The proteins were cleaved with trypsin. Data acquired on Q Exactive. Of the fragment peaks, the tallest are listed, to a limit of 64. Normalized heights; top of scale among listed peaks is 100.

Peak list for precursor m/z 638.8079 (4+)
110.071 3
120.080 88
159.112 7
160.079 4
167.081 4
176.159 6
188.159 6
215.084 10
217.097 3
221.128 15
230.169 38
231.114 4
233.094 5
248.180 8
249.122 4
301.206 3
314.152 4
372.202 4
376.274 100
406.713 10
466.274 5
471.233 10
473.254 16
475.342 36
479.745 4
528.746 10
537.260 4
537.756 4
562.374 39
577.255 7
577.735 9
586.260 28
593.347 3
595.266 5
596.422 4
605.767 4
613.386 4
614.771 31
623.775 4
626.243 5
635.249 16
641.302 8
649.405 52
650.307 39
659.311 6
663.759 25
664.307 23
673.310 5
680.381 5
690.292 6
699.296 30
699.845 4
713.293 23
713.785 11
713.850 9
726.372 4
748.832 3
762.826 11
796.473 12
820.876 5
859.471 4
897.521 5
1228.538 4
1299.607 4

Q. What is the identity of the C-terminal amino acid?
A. Residue: lysine (K).

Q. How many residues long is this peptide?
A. 19 amino acid residues.

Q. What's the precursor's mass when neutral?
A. The m/z less the proton mass (1.00728), all multiplied by 4, is 2551.202 Da.

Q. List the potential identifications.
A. {"(+229.16)-AGDRNS(+79.97)EDDGVVMTFSSVK(+229.16)": 0.99}

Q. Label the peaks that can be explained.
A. 376.274 (y1), 120.080 (Imm-F), 649.405 (y4), 562.374 (y3), 230.169 (cleaved tag), 475.342 (y2), 614.771 (b10-98^2), 586.260 (b9-98^2), 663.759 (b10^2), 664.307 (b11-98^2), 713.293 (b11^2), 473.254 (b3), 635.249 (b9^2), 221.128 (internal TF-28), 796.473 (y5), 762.826 (b12^2), 406.713 (b6-98^2), 215.084 (internal MT-18), 471.233 (b7-98^2), 528.746 (b8-98^2), 577.735 (b8^2), 233.094 (internal MT), 626.243 (b9-18^2), 897.521 (y6), 231.114 (internal VM), 1228.538 (b10-98), 249.122 (internal TF), 372.202 (b5^2), 726.372 (b5-17), 301.206 (b1)

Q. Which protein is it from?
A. Protein AATF (AATF, Q9NY61), residues 198 to 216.